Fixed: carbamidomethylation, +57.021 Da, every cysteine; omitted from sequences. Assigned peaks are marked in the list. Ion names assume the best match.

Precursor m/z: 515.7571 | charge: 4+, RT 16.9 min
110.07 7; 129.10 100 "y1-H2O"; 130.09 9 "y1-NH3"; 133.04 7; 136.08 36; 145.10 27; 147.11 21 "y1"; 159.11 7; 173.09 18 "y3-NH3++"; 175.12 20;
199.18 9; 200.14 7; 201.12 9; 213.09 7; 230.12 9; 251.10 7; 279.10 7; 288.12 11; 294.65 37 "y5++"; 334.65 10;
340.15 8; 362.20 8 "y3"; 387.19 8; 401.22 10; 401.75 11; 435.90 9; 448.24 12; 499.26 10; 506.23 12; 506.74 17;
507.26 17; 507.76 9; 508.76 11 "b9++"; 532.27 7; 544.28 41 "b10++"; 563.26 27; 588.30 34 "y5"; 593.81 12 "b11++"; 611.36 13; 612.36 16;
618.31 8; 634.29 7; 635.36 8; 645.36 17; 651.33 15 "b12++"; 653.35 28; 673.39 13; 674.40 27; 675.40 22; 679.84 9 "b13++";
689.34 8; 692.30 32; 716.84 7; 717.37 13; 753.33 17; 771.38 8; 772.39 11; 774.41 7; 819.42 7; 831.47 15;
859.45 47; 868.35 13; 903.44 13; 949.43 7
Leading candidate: KETARPGFEAVDGNPETNK, strong, 90%
Molecular formula: C87H138N26O32; Calculated monoisotopic mass: 2058.9970 Da; Error: +1.1 ppm; Intensity explained: 31%; Backbone bonds with an ion: 8 of 18; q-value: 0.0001; From protein: Golgi-specific brefeldin A-resistance guanine nucleotide exchange factor 1 (Gbf1, Q6DFZ1); Organism: Mus musculus; Measured neutral mass: 2058.999 Da; Order not shown by the fragments: K1-E9, P15-E16, T17-N18

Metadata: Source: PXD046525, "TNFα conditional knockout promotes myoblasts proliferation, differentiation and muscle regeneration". Sample organism: Mus musculus. Conditions of this sample: material: primary myoblasts; genotype: floxed control (Tnf flox); time: 2 days differentiation; extract: cytoplasmic protein fraction. Cleaved with trypsin. Instrument: Orbitrap Exploris 480; fragmentation: HCD.